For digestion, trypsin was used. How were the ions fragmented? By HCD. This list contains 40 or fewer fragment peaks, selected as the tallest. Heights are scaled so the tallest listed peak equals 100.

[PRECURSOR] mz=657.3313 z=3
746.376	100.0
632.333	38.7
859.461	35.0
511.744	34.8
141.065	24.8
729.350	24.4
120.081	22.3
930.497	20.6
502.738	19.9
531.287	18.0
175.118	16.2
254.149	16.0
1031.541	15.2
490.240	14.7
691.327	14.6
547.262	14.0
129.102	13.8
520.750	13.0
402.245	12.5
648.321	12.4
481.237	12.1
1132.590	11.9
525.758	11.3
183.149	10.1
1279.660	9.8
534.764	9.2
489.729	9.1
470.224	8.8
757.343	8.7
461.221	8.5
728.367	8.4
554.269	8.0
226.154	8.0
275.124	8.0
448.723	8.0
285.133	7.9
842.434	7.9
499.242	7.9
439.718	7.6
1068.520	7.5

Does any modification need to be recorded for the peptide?
The answer is yes: carbamylation on the N-terminus.

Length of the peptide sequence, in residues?
16 residues.

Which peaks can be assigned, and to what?
mz,ion
175.118,y1
402.245,y3
531.287,y4
632.333,y5
746.376,y6
859.461,y7
930.497,y8
1031.541,y9
1132.590,y10
1279.660,y11
141.065,b1
254.149,b2
554.269,b4
691.327,b5
470.224,b7++
520.750,b8++
728.367,y6-H2O
729.350,y6-NH3
842.434,y7-NH3
461.221,b7-H2O++
511.744,b8-H2O++
547.262,b9-H2O++
226.154,a2
275.124,internal HH
285.133,internal HF
120.081,imm(F)

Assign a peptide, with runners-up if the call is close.
(+43.01)-PLYHHFTTAINTENIR, probability 99%

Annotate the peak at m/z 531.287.
The peak at m/z 531.287 belongs to y4, i.e. the last 4 residues (ENIR), charge 1+.